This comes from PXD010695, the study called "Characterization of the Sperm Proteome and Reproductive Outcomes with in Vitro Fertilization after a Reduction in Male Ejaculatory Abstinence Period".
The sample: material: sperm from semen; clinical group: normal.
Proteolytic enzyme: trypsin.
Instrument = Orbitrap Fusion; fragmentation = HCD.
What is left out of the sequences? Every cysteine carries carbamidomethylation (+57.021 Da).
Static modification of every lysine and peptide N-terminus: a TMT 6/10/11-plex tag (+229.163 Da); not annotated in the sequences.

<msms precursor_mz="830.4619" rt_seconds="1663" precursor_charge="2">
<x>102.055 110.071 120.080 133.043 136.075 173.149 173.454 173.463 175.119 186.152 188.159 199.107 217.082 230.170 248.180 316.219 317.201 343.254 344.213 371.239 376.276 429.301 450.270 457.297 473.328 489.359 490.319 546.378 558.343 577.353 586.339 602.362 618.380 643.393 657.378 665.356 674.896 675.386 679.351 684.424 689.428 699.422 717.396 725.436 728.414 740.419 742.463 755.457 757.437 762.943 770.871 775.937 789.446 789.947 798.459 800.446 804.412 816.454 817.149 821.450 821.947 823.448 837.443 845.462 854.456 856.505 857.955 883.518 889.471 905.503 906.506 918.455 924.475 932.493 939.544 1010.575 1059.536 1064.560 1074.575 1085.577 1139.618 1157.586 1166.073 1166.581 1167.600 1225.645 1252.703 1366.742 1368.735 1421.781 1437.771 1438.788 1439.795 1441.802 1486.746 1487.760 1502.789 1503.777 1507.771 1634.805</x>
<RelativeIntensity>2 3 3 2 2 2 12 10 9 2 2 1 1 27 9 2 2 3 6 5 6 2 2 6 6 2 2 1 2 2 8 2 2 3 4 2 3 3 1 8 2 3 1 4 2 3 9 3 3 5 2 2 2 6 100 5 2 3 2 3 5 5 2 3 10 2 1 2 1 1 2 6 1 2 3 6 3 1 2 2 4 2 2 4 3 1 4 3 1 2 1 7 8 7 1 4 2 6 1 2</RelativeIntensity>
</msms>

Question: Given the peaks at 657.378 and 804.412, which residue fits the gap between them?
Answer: Spacing 147.034 -> methionine (M) with oxidation, residue mass 147.035.

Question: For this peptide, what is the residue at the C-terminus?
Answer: Residue: arginine (R).

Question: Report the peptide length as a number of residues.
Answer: It has 12 residues.

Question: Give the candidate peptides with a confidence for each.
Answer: NLEAM[Oxidation]NPPLFLR
Est. probability: 99%

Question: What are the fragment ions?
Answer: 798.459: precursor-CH4SO 2+; 230.170: cleaved tag; 854.456: b6-CH4SO; 742.463: y6; 175.119: y1; 586.339: b3; 918.455: b6; 1010.575: y9-CH4SO; 344.213: b1; 457.297: b2; 821.947: precursor-NH3 2+; 1139.618: y10-CH4SO; 725.436: y6-NH3; 1252.703: y11-CH4SO; 657.378: b4; 821.450: precursor-H2O 2+; 740.419: b5-CH4SO; 939.544: y8-CH4SO; 120.080: imm(F); 429.301: a2; 558.343: a3; 316.219: a1; 804.412: b5; 1074.575: y9; 856.505: y7; 102.055: imm(E); 1225.645: b9

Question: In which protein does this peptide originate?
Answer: Ubiquitin conjugation factor E4 A (UBE4A, Q14139), residues 775 to 786.

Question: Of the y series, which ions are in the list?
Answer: y1, y6, y7 and y9.

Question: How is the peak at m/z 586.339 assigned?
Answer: The peak at m/z 586.339 belongs to b3, i.e. the first 3 residues (NLE), charge 1+.

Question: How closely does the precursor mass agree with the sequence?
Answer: The theoretical m/z is 830.4581, which gives an error of +4.5 ppm.